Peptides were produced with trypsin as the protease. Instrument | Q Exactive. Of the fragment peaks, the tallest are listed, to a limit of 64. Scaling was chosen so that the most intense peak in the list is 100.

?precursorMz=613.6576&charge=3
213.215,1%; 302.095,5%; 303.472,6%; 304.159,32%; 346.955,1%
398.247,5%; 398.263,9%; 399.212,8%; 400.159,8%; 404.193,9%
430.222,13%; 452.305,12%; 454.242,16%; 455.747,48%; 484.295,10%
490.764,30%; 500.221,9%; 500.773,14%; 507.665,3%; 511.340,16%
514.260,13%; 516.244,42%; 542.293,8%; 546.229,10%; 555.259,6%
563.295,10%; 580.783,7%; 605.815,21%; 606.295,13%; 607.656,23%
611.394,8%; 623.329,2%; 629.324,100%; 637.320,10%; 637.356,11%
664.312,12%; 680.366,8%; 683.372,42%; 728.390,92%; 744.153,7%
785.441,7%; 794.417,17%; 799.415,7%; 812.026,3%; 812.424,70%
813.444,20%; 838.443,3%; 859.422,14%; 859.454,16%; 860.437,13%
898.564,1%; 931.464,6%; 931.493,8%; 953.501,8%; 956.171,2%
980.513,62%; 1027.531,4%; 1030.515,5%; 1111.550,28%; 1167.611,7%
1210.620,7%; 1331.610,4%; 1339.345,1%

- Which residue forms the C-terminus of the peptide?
  The residue is arginine (R).

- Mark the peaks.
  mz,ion
304.159,y2
516.244,y4
629.324,y5
728.390,y6
859.422,y7
430.222,y7++
1027.531,y9
514.260,y9++
398.247,b3
511.340,b4
683.372,b6
812.424,b7
980.513,b9
490.764,b9++
1111.550,b10
1210.620,b11
605.815,b11++
794.417,b7-H2O
607.656,parent-H2O+++
302.095,internal-GDE

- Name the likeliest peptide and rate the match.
  RQILGDEPAMVLPDER
Certainty: 99%

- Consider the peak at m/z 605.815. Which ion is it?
  Peak m/z 605.815 -> b11++: the first 11 residues (RQILGDEPAMV), charge 2+.

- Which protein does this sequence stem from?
  Mitochondrial NADH:ubiquinone oxidoreductase 13 kDa subunit (CHLRE_03g204650v5, Q6QIV9), residues 124 to 139.